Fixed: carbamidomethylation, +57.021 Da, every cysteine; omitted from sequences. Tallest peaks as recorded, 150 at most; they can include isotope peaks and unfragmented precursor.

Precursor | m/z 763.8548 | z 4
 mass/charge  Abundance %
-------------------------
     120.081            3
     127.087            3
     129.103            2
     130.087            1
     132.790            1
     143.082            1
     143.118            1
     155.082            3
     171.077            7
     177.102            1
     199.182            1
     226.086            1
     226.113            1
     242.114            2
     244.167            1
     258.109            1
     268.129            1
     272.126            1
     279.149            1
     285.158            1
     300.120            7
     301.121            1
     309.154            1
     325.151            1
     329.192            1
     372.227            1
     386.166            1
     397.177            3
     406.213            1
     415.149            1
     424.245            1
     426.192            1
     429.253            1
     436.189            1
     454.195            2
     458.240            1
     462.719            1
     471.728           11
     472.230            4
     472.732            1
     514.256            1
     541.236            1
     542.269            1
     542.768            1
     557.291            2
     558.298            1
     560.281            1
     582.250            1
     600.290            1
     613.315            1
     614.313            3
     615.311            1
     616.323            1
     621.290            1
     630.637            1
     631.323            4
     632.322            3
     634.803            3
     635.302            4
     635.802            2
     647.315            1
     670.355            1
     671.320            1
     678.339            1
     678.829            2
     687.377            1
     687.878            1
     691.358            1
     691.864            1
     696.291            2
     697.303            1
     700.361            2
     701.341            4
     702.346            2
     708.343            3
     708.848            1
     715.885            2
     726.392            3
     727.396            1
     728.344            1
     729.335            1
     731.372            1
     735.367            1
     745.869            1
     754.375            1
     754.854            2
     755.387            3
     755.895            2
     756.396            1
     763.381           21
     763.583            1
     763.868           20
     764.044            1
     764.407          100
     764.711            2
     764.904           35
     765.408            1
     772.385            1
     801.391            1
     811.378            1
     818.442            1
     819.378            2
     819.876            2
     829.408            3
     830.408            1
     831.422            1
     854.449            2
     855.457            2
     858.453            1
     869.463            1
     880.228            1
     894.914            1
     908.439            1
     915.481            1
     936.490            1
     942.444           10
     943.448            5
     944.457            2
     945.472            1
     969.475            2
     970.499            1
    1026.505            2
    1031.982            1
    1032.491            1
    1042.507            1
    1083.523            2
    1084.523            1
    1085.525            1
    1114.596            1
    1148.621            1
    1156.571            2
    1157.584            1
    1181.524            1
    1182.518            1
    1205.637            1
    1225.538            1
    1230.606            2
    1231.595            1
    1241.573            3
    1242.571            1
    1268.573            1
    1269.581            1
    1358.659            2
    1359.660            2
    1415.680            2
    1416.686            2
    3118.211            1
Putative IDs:
1) GPPGPPGAP[Oxidation]GPQGFQGPP[Oxidation]GEP[Oxidation]GEP[Oxidation]GASGPMGPR | 70%
2) other | 30%
Observed mass: 3051.390 Da
Fragment assignments:
120.081: imm(F)
127.087: a2
143.082: internal P[Oxidation]G-28
155.082: b2
171.077: internal P[Oxidation]G
242.114: internal GAP[Oxidation]
268.129: internal P[Oxidation]GP
279.149: y5^2+
300.120: internal P[Oxidation]GE
301.121: internal P[Oxidation]GE iso1
309.154: b4
325.151: internal GPP[Oxidation]G
329.192: y3
397.177: internal PP[Oxidation]GE
406.213: b5
462.719: y10-18^2+
471.728: y10^2+
472.230: y10^2+ iso1
472.732: y10^2+ iso2
542.269: b7-18
557.291: y5
558.298: y5 iso1
560.281: b7
613.315: b8-18
614.313: y6
615.311: y6 iso1
621.290: y13^2+
631.323: b8
632.322: b8 iso1
701.341: y7
702.346: y7 iso1
754.375: y8-18
772.385: y8
801.391: b10
811.378: y9-18
819.378: y17^2+
819.876: y17^2+ iso1
829.408: y9
830.408: y9 iso1
942.444: y10
943.448: y10 iso1
944.457: y10 iso2
1026.505: b12
1083.523: b13
1084.523: b13 iso1
1085.525: b13 iso2
1230.606: b14
1241.573: y13
1242.571: y13 iso1
1358.659: b15
1359.660: b15 iso1
1415.680: b16
1416.686: b16 iso1

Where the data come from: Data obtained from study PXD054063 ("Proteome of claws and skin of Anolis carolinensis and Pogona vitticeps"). The study covers Anolis carolinensis and Pogona vitticeps. Recorded for this sample: material: back skin. The sample was digested using trypsin. MS instrument: Orbitrap Exploris 480 | fragmentation: HCD.